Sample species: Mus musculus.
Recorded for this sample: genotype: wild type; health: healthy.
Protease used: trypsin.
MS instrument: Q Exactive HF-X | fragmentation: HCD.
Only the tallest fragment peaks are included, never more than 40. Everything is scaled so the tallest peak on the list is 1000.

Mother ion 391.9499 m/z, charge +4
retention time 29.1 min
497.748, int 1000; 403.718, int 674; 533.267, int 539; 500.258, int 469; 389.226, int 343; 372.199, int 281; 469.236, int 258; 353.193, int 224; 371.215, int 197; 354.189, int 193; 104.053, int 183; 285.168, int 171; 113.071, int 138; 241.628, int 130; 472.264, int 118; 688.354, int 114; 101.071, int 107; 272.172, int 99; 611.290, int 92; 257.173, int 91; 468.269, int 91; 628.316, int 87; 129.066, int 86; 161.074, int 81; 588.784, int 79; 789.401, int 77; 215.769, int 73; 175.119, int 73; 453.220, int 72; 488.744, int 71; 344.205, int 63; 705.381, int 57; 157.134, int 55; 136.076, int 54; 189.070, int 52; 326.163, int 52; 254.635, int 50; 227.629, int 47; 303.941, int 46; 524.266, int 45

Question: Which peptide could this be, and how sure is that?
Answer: RGASQAGMTGYGRPR
How sure: 99%
Alternatives: none found

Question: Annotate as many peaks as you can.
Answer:
175.119	y1
272.172	y2
705.381	y6
353.193	y6²⁺
403.718	y7²⁺
469.236	y8²⁺
497.748	y9²⁺
533.267	y10²⁺
285.168	b3
372.199	b4
500.258	b5
628.316	b7
468.269	y4-NH3
688.354	y6-NH3
789.401	y7-NH3
488.744	y9-H2O²⁺
524.266	y10-H2O²⁺
588.784	y11-NH3²⁺
354.189	b4-H2O
241.628	b5-H2O²⁺
611.290	b7-NH3
257.173	a3
344.205	a4
472.264	a5
129.066	internal GA
161.074	internal GM-CO
189.070	internal GM
101.071	immonium Q
104.053	immonium M
136.076	immonium Y

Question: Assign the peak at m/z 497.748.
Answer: Identity of m/z 497.748: y9²⁺ - the last 9 residues (GMTGYGRPR), charge 2+.

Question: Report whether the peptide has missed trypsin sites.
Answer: n = 1; after R1.

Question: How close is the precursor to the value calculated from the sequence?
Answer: The calculated value is m/z 391.9495, and the resulting error is +1.1 ppm.

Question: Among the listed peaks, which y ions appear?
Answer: y1, y2, y6, y7, y8, y9 and y10.